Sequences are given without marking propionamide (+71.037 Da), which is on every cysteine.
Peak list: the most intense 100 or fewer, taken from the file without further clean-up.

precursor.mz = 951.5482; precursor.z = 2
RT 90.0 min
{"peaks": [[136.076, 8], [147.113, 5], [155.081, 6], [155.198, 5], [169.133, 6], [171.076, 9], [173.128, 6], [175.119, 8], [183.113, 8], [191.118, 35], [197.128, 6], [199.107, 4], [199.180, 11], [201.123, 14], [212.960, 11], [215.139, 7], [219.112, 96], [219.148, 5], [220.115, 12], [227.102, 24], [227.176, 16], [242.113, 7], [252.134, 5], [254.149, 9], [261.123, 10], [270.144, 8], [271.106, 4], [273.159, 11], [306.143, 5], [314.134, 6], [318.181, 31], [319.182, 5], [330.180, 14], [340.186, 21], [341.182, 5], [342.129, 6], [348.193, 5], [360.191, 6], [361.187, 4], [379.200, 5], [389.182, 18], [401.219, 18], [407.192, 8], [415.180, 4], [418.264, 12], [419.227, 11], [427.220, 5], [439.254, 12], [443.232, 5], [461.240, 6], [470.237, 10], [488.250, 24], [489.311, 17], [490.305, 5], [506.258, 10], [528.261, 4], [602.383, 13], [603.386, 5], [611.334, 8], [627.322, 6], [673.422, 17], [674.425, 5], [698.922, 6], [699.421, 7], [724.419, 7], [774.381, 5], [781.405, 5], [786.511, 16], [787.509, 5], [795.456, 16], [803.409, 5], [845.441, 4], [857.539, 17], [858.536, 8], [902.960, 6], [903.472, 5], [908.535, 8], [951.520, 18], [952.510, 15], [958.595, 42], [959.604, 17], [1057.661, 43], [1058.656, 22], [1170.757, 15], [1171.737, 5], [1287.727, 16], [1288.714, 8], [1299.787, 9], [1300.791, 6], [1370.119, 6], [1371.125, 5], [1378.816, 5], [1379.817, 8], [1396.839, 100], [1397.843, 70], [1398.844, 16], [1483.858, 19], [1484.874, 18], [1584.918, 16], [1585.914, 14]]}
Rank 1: AFVTSPEIVTALAIAGTLK
Chance of being right: 99%
Modified residues: none
Molecular formula: C88H148N20O26
Calculated monoisotopic mass: 1901.0874 Da
Matched intensity: 72%
Backbone bonds with an ion: 15 of 18
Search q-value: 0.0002
Observed mass: 1901.082 Da
Explained peaks: 147.113: y1 | 173.128: internal-VT-28 | 183.113: internal-VT-18 | 191.118: a2 | 197.128: internal-TL-18 | 199.107: internal-PE-28 | 201.123: internal-VT | 215.139: internal-TL | 219.112: b2 | 220.115: b2 isotope | 227.102: internal-PE | 314.134: internal-SPE | 318.181: b3 | 319.182: b3 isotope | 330.180: internal-FVT-18 | 340.186: internal-PEI | 348.193: internal-FVT | 401.219: b4-18 | 415.180: internal-TSPE | 418.264: y4 | 419.227: b4 | 427.220: internal-SPEI | 439.254: internal-PEIV | 488.250: b5-18 | 489.311: y5 | 506.258: b5 | 602.383: y6 | 603.386: y6 isotope | 673.422: y7 | 674.425: y7 isotope | 698.922: y14(2+) | 699.421: y14(2+) isotope | 786.511: y8 | 787.509: y8 isotope | 845.441: b8 | 857.539: y9 | 858.536: y9 isotope | 958.595: y10 | 959.604: y10 isotope | 1057.661: y11 | 1058.656: y11 isotope | 1170.757: y12 | 1299.787: y13 | 1300.791: y13 isotope | 1378.816: y14-18 | 1379.817: y14-17 | 1396.839: y14 | 1397.843: y14 isotope | 1398.844: y14 2nd isotope | 1483.858: y15 | 1484.874: y15 isotope | 1584.918: y16 | 1585.914: y16 isotope

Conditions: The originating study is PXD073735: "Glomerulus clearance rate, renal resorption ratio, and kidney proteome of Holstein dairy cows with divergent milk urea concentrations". The sample originates from Bos taurus. Experimental condition: strain: German Holstein; material: kidney cortex and medulla; medium: total mixed ration, 15% crude protein. Digestion protease: trypsin. The instrument was Q Exactive HF.